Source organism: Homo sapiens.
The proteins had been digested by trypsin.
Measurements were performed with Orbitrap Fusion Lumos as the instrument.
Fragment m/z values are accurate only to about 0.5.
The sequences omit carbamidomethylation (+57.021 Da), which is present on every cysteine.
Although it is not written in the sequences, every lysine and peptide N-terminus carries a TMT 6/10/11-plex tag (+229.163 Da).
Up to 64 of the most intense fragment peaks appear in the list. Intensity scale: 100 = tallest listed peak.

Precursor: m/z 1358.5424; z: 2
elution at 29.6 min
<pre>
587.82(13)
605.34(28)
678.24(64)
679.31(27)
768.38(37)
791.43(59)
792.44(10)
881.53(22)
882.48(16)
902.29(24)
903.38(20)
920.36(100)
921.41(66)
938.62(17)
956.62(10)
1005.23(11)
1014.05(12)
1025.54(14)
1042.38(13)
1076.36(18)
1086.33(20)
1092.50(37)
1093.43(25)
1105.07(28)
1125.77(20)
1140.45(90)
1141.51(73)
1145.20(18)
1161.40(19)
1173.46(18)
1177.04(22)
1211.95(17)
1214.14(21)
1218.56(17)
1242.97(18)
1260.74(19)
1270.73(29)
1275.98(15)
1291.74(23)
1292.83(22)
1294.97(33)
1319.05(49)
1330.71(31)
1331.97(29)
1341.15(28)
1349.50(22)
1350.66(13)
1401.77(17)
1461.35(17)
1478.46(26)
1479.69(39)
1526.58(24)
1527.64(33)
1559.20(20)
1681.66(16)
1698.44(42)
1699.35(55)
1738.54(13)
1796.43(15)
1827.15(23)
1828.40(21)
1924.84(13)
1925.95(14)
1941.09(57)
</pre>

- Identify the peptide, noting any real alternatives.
  SNSSYLGSDEMGS[Phospho]GDELPCDMR
P(correct): 98%

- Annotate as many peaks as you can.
  678.24: y5
791.43: y6 +L
920.36: y7 +E
1092.50: y9 +GD
605.34: b4
768.38: b5 +Y
881.53: b6 +L
938.62: b7 +G
1025.54: b8 +S
1140.45: b9 +D
1681.66: b14
1161.40: y10-H3PO4
1218.56: y11-H3PO4
1526.58: b13-H3PO4
679.31: y5 M+1
792.44: y6 M+1
882.48: b6 M+1
921.41: y7 M+1
1093.43: y9 M+1
1141.51: b9 M+1

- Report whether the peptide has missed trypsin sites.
  No missed sites.

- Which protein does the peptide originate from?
  Phosphatidylinositol 3,4,5-trisphosphate-dependent Rac exchanger 1 protein (PREX1, Q8TCU6), residues 1188 to 1209.